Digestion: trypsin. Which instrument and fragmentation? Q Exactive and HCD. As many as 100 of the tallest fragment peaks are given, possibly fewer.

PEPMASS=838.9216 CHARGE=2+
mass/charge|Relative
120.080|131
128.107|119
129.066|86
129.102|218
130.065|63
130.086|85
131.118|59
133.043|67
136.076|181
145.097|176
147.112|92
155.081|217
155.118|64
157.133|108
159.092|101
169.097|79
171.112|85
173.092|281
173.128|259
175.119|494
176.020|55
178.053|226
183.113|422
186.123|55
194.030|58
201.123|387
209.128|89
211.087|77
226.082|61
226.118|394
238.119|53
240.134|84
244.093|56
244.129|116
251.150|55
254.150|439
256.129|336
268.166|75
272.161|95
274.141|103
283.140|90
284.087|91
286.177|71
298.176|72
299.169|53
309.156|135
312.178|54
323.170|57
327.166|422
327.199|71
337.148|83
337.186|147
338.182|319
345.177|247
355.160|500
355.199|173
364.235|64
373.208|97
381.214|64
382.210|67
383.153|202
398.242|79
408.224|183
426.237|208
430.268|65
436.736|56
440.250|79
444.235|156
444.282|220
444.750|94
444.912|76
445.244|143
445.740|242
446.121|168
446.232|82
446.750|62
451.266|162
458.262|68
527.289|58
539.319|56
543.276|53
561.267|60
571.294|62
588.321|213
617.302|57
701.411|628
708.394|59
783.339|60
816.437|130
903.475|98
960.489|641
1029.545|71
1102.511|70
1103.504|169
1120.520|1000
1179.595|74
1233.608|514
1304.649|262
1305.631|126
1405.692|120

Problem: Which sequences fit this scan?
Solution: VTATAIC[Carbamidomethyl]GSDLHLYR, 99%

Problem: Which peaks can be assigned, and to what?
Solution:
133.043,Imm-C(cam)
136.076,Imm-Y
145.097,int. TA-CO
155.081,int. TA-H2O
173.092,int. TA
173.128,a2
175.119,y1
183.113,b2-H2O
201.123,b2
226.118,int. ATA-H2O
244.129,int. ATA
251.150,int. LH
254.150,b3-H2O
256.129,int. TAT-H2O
268.166,int. TAI-H2O
272.161,b3
274.141,int. TAT
286.177,int. TAI
338.182,y2
345.177,int. TATA
355.199,b4-H2O
364.235,int. LHL
373.208,b4
426.237,b5-H2O
451.266,y3
539.319,b6-H2O
571.294,y4-NH3
588.321,y4
617.302,y10 2+
701.411,y5
816.437,y6
903.475,y7
960.489,y8
1102.511,y9-H2O
1103.504,y9-NH3
1120.520,y9
1233.608,y10
1304.649,y11
1405.692,y12